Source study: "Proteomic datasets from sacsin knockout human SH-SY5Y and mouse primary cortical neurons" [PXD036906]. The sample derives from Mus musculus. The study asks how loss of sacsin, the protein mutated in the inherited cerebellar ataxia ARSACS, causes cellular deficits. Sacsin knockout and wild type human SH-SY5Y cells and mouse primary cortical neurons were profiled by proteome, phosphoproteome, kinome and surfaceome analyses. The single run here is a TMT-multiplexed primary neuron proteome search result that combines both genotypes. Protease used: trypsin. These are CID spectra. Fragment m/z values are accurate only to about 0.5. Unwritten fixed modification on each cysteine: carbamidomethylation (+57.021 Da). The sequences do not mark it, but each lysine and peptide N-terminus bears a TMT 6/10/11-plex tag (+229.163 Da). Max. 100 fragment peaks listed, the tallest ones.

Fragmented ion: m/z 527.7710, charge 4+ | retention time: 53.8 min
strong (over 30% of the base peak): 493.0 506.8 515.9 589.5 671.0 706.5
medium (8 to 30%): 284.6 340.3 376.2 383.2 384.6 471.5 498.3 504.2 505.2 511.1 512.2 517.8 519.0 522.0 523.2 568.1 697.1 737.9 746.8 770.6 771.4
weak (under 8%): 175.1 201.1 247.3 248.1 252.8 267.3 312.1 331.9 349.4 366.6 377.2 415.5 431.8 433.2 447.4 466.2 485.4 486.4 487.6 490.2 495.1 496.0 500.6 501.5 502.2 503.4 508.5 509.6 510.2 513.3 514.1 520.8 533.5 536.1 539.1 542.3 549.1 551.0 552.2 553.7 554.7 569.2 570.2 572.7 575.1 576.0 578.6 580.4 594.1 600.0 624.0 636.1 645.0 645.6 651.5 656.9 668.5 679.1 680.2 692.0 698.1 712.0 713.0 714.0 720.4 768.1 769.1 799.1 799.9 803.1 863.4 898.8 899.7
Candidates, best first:
* ANFGSRPFAYAEGQAHR	0.99
Mods: only the fixed ones
Formula: C91[13C]4H139N28[15N]O26
Mass error: -0.1 ppm
Explained intensity: 48%
Bonds covered: 8 of 16
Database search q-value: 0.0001
Protein match: HECT domain E3 ubiquitin protein ligase 4 (Hectd4, E9Q2E4)
Protein positions: 2550-2566
Peak assignments:
175.1 → y1
312.1 → y2
383.2 → y3
511.1 → y4
568.1 → y5
284.6 → y5 2+
697.1 → y6
384.6 → y7 2+
589.5 → b9 2+
671.0 → b10 2+
706.5 → b11 2+
771.4 → b12 2+
493.0 → y4-H2O or y9-H2O 2+
523.2 → precursor-H2O 4+
569.2 → y5 iso1
698.1 → y6 iso1